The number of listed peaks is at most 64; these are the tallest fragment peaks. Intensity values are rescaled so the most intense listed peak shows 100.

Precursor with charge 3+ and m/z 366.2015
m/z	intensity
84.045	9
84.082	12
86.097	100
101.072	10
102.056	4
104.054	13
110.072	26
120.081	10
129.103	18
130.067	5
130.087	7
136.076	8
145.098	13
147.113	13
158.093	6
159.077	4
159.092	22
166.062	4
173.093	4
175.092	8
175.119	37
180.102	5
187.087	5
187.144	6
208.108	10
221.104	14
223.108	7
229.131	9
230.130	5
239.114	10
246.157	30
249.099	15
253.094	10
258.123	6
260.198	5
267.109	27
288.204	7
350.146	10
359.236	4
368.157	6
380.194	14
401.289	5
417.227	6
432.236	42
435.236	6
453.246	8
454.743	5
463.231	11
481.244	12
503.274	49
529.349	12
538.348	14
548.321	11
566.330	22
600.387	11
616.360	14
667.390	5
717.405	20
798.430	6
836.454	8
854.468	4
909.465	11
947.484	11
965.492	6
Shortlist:
* IEHTIAWAR - almost certain, 99%
PTMs: none
Theoretical neutral mass: 1095.5825 Da
Precursor error: +0.1 ppm
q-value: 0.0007
Organism: Sordaria macrospora
Precursor neutral mass: 1095.583 Da
Residues the ladder does not order: I1-E2
Annotated peaks:
| m/z | ion |
|---|---|
| 86.097 | imm. L/I |
| 503.274 | y(4) |
| 432.236 | y(3) |
| 175.119 | y(1) |
| 246.157 | y(2) |
| 267.109 | int. EH |
| 110.072 | imm. H |
| 159.092 | imm. W |
| 717.405 | y(6) |
| 249.099 | int. EH-H2O |
| 380.194 | b(3) |
| 221.104 | int. HT-H2O |
| 616.360 | y(5) |
| 481.244 | b(4) |
| 463.231 | b(4)-H2O |
| 239.114 | int. HT |
| 350.146 | int. EHT-H2O |
| 208.108 | y(3)-NH3++ |
| 229.131 | y(2)-NH3 |
| 84.045 | imm. E-H2O |
| 836.454 | y(7)-H2O |
| 453.246 | a(4) |
| 368.157 | int. EHT |
| 258.123 | int. AW |
| 158.093 | y(1)-NH3 |
| 965.492 | y(8)-H2O |
| 230.130 | int. AW-CO |
| 102.056 | imm. E |
| 854.468 | y(7) |

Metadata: The sample derives from Sordaria macrospora. Sample details: material: mycelium; medium: Sordaria Westergaard's medium with 50 nM biotin and 40 mg/L arginine; time: 4 days growth; treatment: biotin boost 10 µM, 30 min; extract: biotin affinity purification (Strep-Tactin). Proteolysis: trypsin. The experiment used Q Exactive HF as its mass spectrometer. Fragments with a clear isotope pattern were recalculated as singly charged ions.